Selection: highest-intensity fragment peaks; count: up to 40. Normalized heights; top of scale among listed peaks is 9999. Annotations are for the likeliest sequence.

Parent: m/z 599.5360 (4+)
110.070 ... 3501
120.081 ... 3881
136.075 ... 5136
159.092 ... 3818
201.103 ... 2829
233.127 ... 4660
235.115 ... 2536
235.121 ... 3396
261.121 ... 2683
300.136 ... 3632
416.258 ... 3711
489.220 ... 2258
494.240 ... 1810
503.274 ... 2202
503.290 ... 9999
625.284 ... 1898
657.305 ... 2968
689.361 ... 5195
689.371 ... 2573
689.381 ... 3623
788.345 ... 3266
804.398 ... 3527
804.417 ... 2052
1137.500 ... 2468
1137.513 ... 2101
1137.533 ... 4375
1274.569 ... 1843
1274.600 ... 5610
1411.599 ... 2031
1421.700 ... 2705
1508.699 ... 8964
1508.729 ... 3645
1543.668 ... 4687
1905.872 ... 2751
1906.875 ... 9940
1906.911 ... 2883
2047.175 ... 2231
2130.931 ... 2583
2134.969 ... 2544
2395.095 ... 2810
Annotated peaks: 110.070 = immonium H, 120.081 = immonium F, 136.075 = immonium Y, 159.092 = immonium W, 233.127 = a2, 261.121 = b2, 300.136 = MPA internal, 416.258 = y3, 489.220 = b4, 494.240 = PPMPA internal, 503.290 = y4, 625.284 = PPMPAM internal, 657.305 = b6, 689.371 = y5, 788.345 = b7, 804.398 = y6, 1137.533 = y9, 1274.600 = y10, 1508.699 = y12, 1906.911 = y16, 2134.969 = y18, 2395.095 = precursor
Peptide matches:
1. YPPMPAMVPHHGFEDWSQIR, 0.99
Elemental formula: C110H155N29O28S2
Calculated monoisotopic mass: 2394.1038 Da
Intensity explained: 60%
Bonds covered: 11 of 19
From protein: TNFAIP3-interacting protein 1 (TNIP1, Q15025)
Taxon: Homo sapiens
Precursor neutral mass: 2394.115 Da

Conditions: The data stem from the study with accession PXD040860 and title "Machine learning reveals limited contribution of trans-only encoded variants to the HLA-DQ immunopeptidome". The sample is from Homo sapiens. Sample conditions: run type: fraction series; strain: IHW09061; material: HLA-homozygous B lymphoblastoid cells; medium: RPMI with 15% fetal bovine serum and sodium pyruvate; extract: HLA-DQ-bound peptides (SPVL3 antibody affinity eluate); fraction: RP-HPLC fraction 23. The peptides went into the measurement without being digested by a protease. Mass spectrometer: TripleTOF 5600.